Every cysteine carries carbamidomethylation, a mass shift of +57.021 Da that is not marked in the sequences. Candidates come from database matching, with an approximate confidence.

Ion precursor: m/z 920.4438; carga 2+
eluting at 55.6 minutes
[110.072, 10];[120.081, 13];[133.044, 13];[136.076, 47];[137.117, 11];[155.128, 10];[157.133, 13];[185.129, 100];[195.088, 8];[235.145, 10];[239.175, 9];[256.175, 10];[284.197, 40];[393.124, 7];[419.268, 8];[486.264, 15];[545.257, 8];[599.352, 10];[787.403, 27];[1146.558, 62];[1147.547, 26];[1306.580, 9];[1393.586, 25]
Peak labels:
  155.128 y1 +K[Label:13C(6)15N(2)]
  256.175 y2 +T
  486.264 y4 +TE
  599.352 y5 +I
  787.403 y7 +GM
  1146.558 y10 +PFD
  1306.580 y11 +C
  185.129 b2 +IA
  284.197 b3 +V
  137.117 y1-H2O
  157.133 a2
  120.081 imm. F
  133.044 imm. C(cam)
  136.076 imm. Y
Candidate sequences: {"IAVYSCPFDGMITETK[Label:13C(6)15N(2)]": "99%"}
Mods: a heavy SILAC label on K16 | Formula: C75[13C]6H126N16[15N]2O26S2 | Mass error: +3.1 ppm | Share of listed intensity explained: 77% | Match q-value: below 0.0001 | Protein: T-complex protein 1 subunit theta (CCT8, P50990) | Position in protein: 239-254 | Measured neutral mass: 1838.873 Da

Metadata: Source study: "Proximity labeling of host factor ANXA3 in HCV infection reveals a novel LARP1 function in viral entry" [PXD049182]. Sample conditions: organism: Homo sapiens; hepatitis C virus; strain: Huh7.5; material: cell lysate streptavidin pull-down; extract: biotinylated proteins, streptavidin enrichment, in-gel trypsin digest. The digest was prepared with trypsin. How were the spectra acquired? On Q Exactive, using HCD.